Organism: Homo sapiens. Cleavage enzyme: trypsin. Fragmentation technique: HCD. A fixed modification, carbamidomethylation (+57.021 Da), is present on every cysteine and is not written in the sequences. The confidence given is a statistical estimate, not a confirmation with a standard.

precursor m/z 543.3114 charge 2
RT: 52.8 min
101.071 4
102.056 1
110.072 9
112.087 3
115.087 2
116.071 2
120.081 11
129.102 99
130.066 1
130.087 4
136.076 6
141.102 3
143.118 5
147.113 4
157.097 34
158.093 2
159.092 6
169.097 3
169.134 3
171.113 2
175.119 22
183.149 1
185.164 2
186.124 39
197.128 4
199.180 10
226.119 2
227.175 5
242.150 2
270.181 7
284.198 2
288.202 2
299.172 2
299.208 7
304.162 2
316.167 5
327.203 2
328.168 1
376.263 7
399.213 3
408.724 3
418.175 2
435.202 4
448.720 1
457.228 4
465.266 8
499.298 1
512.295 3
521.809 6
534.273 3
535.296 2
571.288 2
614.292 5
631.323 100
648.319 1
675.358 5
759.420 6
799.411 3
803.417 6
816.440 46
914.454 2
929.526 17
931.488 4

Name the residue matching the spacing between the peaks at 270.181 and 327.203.
The step is 57.022; glycine (G) has residue mass 57.021 and matches it.

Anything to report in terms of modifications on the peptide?
Yes, as follows: carbamylation on the N-terminus.

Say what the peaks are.
| m/z | ion |
|---|---|
| 175.119 | y1 |
| 304.162 | y2 |
| 435.202 | y3 |
| 534.273 | y4 |
| 631.323 | y5 |
| 316.167 | y5++ |
| 759.420 | y6 |
| 816.440 | y7 |
| 408.724 | y7++ |
| 929.526 | y8 |
| 465.266 | y8++ |
| 157.097 | b1 |
| 270.181 | b2 |
| 327.203 | b3 |
| 158.093 | y1-NH3 |
| 418.175 | y3-NH3 |
| 614.292 | y5-NH3 |
| 799.411 | y7-NH3 |
| 129.102 | a1 |
| 299.208 | a3 |
| 143.118 | int(LG-CO) |
| 169.134 | int(PV-CO) |
| 171.113 | int(LG) |
| 186.124 | int(GK) |
| 197.128 | int(PV) |
| 328.168 | int(PVM) |
| 102.056 | immonium E |
| 112.087 | immonium R-NH3 |

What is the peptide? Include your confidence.
1. [Carbamyl]-ILGKPVMER (99%)

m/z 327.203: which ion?
What appears at m/z 327.203 is b3, namely the first 3 residues (ILG), charge 1+.

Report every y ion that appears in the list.
y1, y2, y3, y4, y5, y6, y7 and y8.